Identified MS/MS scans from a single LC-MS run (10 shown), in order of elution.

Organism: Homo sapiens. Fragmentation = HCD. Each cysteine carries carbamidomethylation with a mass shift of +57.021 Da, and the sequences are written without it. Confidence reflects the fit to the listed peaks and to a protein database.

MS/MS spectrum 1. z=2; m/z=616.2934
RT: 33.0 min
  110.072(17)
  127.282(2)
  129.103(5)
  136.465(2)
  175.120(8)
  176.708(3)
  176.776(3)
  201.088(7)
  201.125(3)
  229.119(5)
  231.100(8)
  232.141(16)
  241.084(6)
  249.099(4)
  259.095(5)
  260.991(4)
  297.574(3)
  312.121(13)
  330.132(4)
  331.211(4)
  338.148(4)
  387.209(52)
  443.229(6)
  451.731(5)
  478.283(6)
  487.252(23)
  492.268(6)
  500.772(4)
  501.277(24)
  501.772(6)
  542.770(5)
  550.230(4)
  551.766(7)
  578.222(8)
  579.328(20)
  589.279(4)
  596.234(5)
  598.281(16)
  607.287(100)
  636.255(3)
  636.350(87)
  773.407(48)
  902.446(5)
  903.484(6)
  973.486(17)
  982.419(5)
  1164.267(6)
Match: EEAEHGTFVGR
Estimated probability: 99%
Residues whose order the peaks leave open: none
Labelled peaks: 110.072 imm H, 175.120 y(1), 201.088 int EA, 231.100 a(2), 232.141 y(2), 241.084 b(2)-H2O, 259.095 b(2), 312.121 b(3)-H2O, 330.132 b(3), 331.211 y(3), 338.148 int AEH, 387.209 y(7)(2+), 451.731 y(8)(2+), 478.283 y(4), 487.252 y(9)(2+), 542.770 y(10)-H2O(2+), 551.766 y(10)(2+), 578.222 b(5)-H2O, 579.328 y(5), 596.234 b(5), 607.287 p-H2O(2+), 636.350 y(6), 773.407 y(7), 902.446 y(8), 973.486 y(9), 982.419 b(9)-H2O

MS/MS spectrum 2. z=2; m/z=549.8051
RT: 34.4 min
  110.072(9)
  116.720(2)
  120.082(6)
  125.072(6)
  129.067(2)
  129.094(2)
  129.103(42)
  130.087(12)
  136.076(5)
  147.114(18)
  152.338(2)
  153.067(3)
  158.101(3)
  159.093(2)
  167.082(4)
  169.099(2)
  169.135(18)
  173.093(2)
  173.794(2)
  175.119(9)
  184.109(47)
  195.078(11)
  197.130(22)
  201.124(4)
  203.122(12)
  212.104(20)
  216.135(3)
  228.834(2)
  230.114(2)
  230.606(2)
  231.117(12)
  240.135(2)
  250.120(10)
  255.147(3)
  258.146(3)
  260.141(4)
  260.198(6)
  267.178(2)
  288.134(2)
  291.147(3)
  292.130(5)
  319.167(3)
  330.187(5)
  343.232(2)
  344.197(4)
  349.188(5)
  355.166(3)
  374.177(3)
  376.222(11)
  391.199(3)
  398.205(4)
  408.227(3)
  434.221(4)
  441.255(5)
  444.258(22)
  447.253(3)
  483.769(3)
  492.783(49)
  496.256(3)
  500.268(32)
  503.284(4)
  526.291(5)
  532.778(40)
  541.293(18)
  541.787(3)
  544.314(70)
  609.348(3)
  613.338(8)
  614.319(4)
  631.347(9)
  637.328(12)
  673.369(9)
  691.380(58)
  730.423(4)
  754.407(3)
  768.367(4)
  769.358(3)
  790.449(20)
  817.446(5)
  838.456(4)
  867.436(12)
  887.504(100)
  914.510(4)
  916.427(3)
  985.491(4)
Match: NPPVFPATQK
Estimated probability: 99%
Residues whose order the peaks leave open: P6-A7, T8-Q9
Labelled peaks: 120.082 imm F, 129.103 y(1)-H2O, 130.087 y(1)-NH3, 147.114 y(1), 169.099 int PA, 169.135 int PV-CO, 173.093 int AT, 184.109 a(2), 195.078 b(2)-NH3, 197.130 int PV, 212.104 b(2), 230.114 int TQ, 258.146 y(2)-NH3, 291.147 b(3)-H2O, 292.130 b(3)-NH3, 344.197 int PVF, 376.222 y(3), 391.199 b(4)-NH3, 398.205 int PATQ, 408.227 b(4), 441.255 int PPVF, 444.258 y(8)(2+), 492.783 y(9)(2+), 541.293 p-NH3(2+), 544.314 y(5), 609.348 int PPVFPA, 613.338 int PVFPAT, 673.369 y(6)-H2O, 691.380 y(6), 790.449 y(7), 887.504 y(8)

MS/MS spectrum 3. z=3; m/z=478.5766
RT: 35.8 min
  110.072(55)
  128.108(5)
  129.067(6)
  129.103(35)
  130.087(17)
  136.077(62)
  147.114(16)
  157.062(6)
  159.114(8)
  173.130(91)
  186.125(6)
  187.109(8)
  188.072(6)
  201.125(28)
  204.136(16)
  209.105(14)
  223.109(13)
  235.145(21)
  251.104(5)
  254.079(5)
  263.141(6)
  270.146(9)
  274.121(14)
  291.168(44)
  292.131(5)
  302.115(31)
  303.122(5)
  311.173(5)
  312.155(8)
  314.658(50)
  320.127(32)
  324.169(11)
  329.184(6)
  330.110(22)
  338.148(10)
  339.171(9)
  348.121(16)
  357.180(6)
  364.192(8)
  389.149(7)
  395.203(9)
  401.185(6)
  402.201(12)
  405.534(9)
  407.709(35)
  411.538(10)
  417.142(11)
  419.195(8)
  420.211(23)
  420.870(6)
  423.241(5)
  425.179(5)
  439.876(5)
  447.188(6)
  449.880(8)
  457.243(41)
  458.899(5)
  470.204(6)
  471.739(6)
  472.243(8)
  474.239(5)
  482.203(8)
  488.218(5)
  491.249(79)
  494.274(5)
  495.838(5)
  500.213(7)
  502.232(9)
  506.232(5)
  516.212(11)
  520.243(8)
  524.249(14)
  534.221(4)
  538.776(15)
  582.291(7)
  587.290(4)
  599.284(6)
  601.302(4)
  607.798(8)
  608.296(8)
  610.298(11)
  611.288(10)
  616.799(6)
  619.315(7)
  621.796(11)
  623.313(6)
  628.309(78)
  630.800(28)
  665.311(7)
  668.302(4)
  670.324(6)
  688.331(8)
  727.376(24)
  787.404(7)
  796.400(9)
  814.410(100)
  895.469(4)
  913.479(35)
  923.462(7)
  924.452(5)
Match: (carb)-LSNYVSVHAESGK
Estimated probability: 99%
Residues whose order the peaks leave open: L1-N3
Labelled peaks: 110.072 imm H, 129.103 a(1), 130.087 y(1)-NH3, 136.077 imm Y, 147.114 y(1), 186.125 y(2)-H2O, 187.109 y(2)-NH3, 204.136 y(2), 209.105 int HA, 235.145 int YV-CO, 263.141 int YV, 291.168 y(3), 314.658 y(6)(2+), 324.169 int SVH, 338.148 int HAE, 364.192 y(7)(2+), 395.203 int SVHA, 402.201 y(4)-H2O, 407.709 y(8)(2+), 420.211 y(4), 423.241 int VSVH, 425.179 int HAES, 457.243 y(9)(2+), 472.243 b(8)(2+), 491.249 y(5), 538.776 y(10)(2+), 587.290 y(11)-NH3(2+), 610.298 y(6)-H2O, 611.288 y(6)-NH3, 628.309 y(6), 630.800 y(12)-NH3(2+), 727.376 y(7), 796.400 y(8)-H2O, 814.410 y(8), 895.469 y(9)-H2O, 913.479 y(9)

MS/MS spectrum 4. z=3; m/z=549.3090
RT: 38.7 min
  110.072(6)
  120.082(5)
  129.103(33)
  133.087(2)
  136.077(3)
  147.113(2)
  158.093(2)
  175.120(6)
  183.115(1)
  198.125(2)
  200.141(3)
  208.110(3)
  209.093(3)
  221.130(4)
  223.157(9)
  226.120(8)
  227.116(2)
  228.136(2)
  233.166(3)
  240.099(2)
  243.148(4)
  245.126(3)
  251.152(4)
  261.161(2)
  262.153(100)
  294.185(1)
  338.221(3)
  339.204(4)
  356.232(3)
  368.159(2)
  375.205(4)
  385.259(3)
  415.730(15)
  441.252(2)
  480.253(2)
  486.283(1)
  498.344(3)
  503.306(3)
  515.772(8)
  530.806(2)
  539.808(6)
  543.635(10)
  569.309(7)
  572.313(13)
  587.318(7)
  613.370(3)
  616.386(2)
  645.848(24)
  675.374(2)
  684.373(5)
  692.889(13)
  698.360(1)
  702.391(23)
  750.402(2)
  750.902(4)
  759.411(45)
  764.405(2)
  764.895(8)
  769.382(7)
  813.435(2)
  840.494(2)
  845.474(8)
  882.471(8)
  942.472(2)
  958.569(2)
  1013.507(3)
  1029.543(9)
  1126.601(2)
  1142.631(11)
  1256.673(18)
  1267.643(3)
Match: KNLFIAESRPLDSR
Estimated probability: 99%
Residues whose order the peaks leave open: S8-R9, P10-D12
Labelled peaks: 120.082 imm F, 158.093 y(1)-NH3, 175.120 y(1), 200.141 int NL-CO, 226.120 b(2)-NH3, 228.136 int NL, 233.166 int LF-CO, 243.148 b(2), 245.126 y(2)-NH3, 261.161 int LF, 262.153 y(2), 338.221 b(3)-H2O, 339.204 b(3)-NH3, 356.232 b(3), 375.205 int NLF, 415.730 y(7)(2+), 480.253 y(8)(2+), 503.306 b(4), 515.772 y(9)(2+), 543.635 p-NH3(3+), 569.309 y(5)-H2O, 572.313 y(10)(2+), 587.318 y(5), 616.386 b(5), 645.848 y(11)(2+), 684.373 b(12)-NH3(2+), 692.889 b(12)(2+), 702.391 y(12)(2+), 750.402 y(13)-H2O(2+), 750.902 y(13)-NH3(2+), 759.411 y(13)(2+), 942.472 y(8)-NH3, 1013.507 y(9)-NH3, 1126.601 y(10)-NH3

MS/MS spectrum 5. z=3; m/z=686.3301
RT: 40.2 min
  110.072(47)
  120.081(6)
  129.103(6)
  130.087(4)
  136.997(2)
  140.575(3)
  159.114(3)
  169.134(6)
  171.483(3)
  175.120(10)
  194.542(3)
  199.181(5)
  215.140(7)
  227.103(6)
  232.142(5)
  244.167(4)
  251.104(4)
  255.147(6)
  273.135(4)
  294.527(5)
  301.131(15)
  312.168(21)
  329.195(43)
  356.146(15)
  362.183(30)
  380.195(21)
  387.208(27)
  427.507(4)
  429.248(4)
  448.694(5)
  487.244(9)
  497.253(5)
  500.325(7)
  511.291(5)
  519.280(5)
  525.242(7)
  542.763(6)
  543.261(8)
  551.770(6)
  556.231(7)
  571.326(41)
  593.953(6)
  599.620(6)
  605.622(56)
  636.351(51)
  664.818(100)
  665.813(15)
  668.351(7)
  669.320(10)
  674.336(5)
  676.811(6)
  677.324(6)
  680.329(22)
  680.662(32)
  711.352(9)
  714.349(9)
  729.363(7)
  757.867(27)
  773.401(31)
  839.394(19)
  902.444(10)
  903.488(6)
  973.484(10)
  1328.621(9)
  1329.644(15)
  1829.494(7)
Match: Q(deam)LHYSVPEEAEHGTFVGR
Estimated probability: 90%
Residues whose order the peaks leave open: Q1-L2, P7-E8, G13-V16
Labelled peaks: 110.072 imm H, 120.081 imm F, 175.120 y(1), 215.140 a(2), 227.103 int PE, 232.142 y(2), 251.104 int YS, 273.135 int HY-CO, 301.131 int HY, 356.146 int PEE, 362.183 b(3)-H2O, 380.195 b(3), 387.208 y(7)(2+), 487.244 y(9)(2+), 525.242 b(4)-H2O, 542.763 y(10)-H2O(2+), 543.261 b(4), 551.770 y(10)(2+), 556.231 int PEEAE, 605.622 y(16)(3+), 636.351 y(6), 664.818 y(12)(2+), 680.329 p-H2O(3+), 680.662 p-NH3(3+), 711.352 b(6)-H2O, 714.349 y(13)(2+), 729.363 b(6), 757.867 y(14)(2+), 773.401 y(7), 839.394 y(15)(2+), 902.444 y(8), 973.484 y(9), 1328.621 y(12)

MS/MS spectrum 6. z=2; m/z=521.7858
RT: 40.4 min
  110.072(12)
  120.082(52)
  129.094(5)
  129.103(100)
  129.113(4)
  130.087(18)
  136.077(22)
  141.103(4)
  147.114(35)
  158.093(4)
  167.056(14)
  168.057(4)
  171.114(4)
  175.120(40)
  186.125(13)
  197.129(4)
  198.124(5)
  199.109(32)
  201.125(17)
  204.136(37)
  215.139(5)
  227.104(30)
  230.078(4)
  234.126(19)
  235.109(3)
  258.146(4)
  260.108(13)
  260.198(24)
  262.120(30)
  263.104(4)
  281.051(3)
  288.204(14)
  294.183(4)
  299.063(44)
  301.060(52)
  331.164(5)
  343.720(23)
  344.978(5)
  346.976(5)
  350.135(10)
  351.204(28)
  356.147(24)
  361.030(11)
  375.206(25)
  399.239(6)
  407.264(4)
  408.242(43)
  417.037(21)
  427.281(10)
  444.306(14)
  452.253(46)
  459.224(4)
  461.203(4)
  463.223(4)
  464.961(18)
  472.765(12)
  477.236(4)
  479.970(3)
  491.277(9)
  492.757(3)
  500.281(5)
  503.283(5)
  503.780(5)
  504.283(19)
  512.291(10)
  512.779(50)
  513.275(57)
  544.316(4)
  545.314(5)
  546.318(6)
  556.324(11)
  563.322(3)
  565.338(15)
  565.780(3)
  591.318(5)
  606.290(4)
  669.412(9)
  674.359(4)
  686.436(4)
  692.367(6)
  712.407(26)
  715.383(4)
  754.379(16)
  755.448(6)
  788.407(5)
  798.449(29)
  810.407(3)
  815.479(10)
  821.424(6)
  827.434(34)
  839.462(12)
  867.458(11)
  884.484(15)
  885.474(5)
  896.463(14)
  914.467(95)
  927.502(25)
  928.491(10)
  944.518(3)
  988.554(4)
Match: KSDFITFGK
Estimated probability: 99%
Residues whose order the peaks leave open: none
Labelled peaks: 120.082 imm F, 129.103 y(1)-H2O, 130.087 y(1)-NH3, 147.114 y(1), 186.125 y(2)-H2O, 198.124 b(2)-H2O, 199.109 b(2)-NH3, 204.136 y(2), 331.164 b(3), 350.135 int SDF, 351.204 y(3), 452.253 y(4), 461.203 b(4)-NH3, 463.223 int SDFI, 477.236 int DFIT, 512.779 p-H2O(2+), 513.275 p-NH3(2+), 563.322 a(5), 565.338 y(5), 591.318 b(5), 674.359 b(6)-H2O, 692.367 b(6), 712.407 y(6), 810.407 y(7)-NH3, 821.424 b(7)-H2O, 827.434 y(7), 896.463 b(8), 914.467 y(8)

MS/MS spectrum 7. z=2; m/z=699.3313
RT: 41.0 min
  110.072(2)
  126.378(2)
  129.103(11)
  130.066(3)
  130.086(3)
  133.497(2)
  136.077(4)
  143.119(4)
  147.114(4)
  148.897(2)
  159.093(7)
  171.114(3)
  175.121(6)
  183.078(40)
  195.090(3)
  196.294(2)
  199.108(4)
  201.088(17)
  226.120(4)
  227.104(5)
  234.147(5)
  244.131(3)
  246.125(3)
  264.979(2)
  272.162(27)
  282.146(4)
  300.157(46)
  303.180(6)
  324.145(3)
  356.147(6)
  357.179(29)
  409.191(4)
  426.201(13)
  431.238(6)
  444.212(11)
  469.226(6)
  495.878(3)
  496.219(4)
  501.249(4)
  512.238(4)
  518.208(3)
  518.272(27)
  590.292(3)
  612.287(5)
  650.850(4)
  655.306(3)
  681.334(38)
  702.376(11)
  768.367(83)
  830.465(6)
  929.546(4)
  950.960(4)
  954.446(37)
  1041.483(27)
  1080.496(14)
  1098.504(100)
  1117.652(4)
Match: (ac)-SAVGSWSYSQQR
Estimated probability: 99%
Residues whose order the peaks leave open: S1-A2
Labelled peaks: 136.077 imm Y, 143.119 int AV-CO, 159.093 imm W, 171.114 int AV, 175.121 y(1), 183.078 b(2)-H2O, 201.088 b(2), 226.120 int VGS-H2O, 244.131 int VGS, 272.162 a(3), 282.146 b(3)-H2O, 300.157 b(3), 303.180 y(2), 357.179 b(4), 426.201 b(5)-H2O, 431.238 y(3), 444.212 b(5), 501.249 y(4)-NH3, 512.238 y(8)-H2O(2+), 518.272 y(4), 612.287 b(6)-H2O, 681.334 y(5), 768.367 y(6), 954.446 y(7), 1041.483 y(8), 1080.496 y(9)-H2O, 1098.504 y(9)

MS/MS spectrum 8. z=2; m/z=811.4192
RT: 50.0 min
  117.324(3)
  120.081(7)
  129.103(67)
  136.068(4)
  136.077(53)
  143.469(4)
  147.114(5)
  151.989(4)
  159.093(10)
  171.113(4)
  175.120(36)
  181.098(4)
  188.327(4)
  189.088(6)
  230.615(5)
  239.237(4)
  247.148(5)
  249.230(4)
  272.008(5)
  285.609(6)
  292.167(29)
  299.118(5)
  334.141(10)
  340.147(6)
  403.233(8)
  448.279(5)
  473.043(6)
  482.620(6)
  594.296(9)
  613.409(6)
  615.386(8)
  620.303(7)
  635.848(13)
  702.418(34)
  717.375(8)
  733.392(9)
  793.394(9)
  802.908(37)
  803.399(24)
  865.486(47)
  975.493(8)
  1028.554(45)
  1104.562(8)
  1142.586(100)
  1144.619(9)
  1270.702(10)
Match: STYKNYYSLVLDR
Estimated probability: 99%
Residues whose order the peaks leave open: S1-T2, L9-V10, L11-D12
Labelled peaks: 136.077 imm Y, 175.120 y(1), 189.088 b(2), 292.167 int YK, 334.141 b(3)-H2O, 403.233 y(3), 594.296 b(5), 615.386 y(5), 635.848 y(10)(2+), 702.418 y(6), 717.375 y(11)(2+), 802.908 p-NH3(2+), 865.486 y(7), 1028.554 y(8), 1142.586 y(9), 1270.702 y(10)

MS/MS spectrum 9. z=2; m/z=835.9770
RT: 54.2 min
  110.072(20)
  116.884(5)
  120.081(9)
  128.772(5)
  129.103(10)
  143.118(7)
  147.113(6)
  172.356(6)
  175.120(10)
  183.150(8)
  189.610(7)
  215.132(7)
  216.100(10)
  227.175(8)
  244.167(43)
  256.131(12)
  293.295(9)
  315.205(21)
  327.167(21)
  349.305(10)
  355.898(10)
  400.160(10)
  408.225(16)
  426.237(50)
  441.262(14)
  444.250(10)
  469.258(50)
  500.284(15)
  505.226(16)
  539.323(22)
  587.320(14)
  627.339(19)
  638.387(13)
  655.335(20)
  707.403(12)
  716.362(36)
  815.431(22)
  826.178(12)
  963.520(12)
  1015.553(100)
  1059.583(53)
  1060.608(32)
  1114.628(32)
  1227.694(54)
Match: ATATVLVSLVESGQAPK
Estimated probability: 99%
Residues whose order the peaks leave open: A1-V5, S8-L9, G13-Q14
Labelled peaks: 129.103 y(1)-H2O, 147.113 y(1), 244.167 y(2), 315.205 y(3), 327.167 b(4)-H2O, 408.225 y(8)(2+), 426.237 b(5)-H2O, 444.250 b(5), 500.284 y(5), 539.323 b(6)-H2O, 587.320 y(6), 638.387 b(7)-H2O, 716.362 y(7), 815.431 y(8), 1015.553 y(10), 1114.628 y(11), 1227.694 y(12)

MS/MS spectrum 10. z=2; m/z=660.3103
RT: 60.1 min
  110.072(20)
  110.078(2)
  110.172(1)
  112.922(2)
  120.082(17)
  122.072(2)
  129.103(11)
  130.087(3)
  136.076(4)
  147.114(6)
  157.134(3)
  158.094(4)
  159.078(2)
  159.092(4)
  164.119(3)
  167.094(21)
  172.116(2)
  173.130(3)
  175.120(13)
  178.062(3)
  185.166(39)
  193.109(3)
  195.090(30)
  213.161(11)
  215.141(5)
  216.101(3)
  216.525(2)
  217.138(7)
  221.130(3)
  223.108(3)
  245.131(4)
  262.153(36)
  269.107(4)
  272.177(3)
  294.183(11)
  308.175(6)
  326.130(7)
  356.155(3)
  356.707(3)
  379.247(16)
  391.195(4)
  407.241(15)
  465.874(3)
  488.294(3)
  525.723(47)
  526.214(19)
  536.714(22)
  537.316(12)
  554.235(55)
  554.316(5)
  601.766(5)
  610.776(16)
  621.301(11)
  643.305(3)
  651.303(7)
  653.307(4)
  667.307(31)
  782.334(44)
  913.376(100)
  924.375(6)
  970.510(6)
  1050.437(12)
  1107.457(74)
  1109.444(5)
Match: VIGHMDFEESR
Estimated probability: 99%
Residues whose order the peaks leave open: F7-E8
Labelled peaks: 110.072 imm H, 120.082 imm F, 158.094 y(1)-NH3, 167.094 int GH-CO, 175.120 y(1), 185.166 a(2), 195.090 int GH, 213.161 b(2), 262.153 y(2), 269.107 int HM, 308.175 int IGH, 326.130 int GHM, 379.247 a(4), 391.195 y(3), 407.241 b(4), 525.723 y(8)(2+), 554.235 y(9)(2+), 601.766 y(10)-H2O(2+), 610.776 y(10)(2+), 651.303 p-H2O(2+), 653.307 b(6), 667.307 y(5), 782.334 y(6), 913.376 y(7), 1050.437 y(8), 1107.457 y(9)